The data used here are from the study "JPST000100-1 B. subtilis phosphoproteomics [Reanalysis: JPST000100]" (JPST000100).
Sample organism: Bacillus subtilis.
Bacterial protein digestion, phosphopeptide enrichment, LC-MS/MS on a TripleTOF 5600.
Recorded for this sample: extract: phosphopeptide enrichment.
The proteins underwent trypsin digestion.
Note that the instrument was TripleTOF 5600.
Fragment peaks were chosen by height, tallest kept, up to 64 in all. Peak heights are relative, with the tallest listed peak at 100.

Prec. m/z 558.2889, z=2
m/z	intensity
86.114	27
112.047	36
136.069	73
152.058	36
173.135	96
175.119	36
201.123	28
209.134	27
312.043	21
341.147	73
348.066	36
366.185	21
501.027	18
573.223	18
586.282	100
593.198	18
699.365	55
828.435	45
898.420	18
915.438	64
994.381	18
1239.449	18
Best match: SLSELPENAR
Probability: 90%
Mods: none | Molecular formula: C46H78N14O18 | Calculated monoisotopic mass: 1114.5619 Da | Error: +1.2 ppm | Protein's organism: Bacillus subtilis | Neutral mass: 1114.563 Da
Matched peaks: 175.119 = y1, 699.365 = y6, 828.435 = y7, 915.438 = y8, 201.123 = b2, 898.420 = y8-NH3, 341.147 = int. PEN